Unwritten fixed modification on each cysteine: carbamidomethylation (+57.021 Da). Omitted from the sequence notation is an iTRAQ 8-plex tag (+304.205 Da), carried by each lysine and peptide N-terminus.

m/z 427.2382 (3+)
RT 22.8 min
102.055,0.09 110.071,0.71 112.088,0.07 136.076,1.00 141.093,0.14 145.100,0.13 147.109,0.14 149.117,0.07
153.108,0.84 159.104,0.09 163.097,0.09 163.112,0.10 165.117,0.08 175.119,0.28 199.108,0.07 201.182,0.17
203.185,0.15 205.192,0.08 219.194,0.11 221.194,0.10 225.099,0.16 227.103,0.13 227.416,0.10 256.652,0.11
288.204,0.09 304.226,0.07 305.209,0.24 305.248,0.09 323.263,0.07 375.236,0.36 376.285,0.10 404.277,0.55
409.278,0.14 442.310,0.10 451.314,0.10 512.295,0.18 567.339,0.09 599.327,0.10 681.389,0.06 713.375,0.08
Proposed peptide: VYNSHSLR, 99%
Modified residues: only the fixed ones
Theoretical neutral mass: 1278.6987 Da
Precursor mass error: -4.7 ppm
Matched intensity: 52%
Backbone bonds with an ion: 7 of 7
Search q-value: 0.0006
Neutral mass: 1278.693 Da
Residues whose order the peaks leave open: none
Peak annotations:
102.055,0.09[?] 110.071,0.71[H immonium] 112.088,0.07[R-NH3 immonium] 136.076,1.00[Y immonium] 141.093,0.14[?] 145.100,0.13[?] 147.109,0.14[?] 149.117,0.07[?]
153.108,0.84[?] 159.104,0.09[?] 163.097,0.09[?] 163.112,0.10[?] 165.117,0.08[?] 175.119,0.28[y1] 199.108,0.07[?] 201.182,0.17[?]
203.185,0.15[?] 205.192,0.08[?] 219.194,0.11[?] 221.194,0.10[?] 225.099,0.16[SH internal] 227.103,0.13[?] 227.416,0.10[?] 256.652,0.11[y4++]
288.204,0.09[y2] 304.226,0.07[?] 305.209,0.24[?] 305.248,0.09[?] 323.263,0.07[?] 375.236,0.36[y3] 376.285,0.10[a1] 404.277,0.55[b1]
409.278,0.14[?] 442.310,0.10[?] 451.314,0.10[?] 512.295,0.18[y4] 567.339,0.09[?] 599.327,0.10[y5] 681.389,0.06[b3] 713.375,0.08[y6]

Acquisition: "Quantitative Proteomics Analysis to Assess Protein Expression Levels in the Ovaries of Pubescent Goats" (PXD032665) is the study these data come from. The sample was taken from Capra hircus. Sample conditions: strain: Anhui white goat; material: ovary; itraq mix: prepubertal and pubertal ovaries. The digestion used trypsin. Run on Q Exactive HF.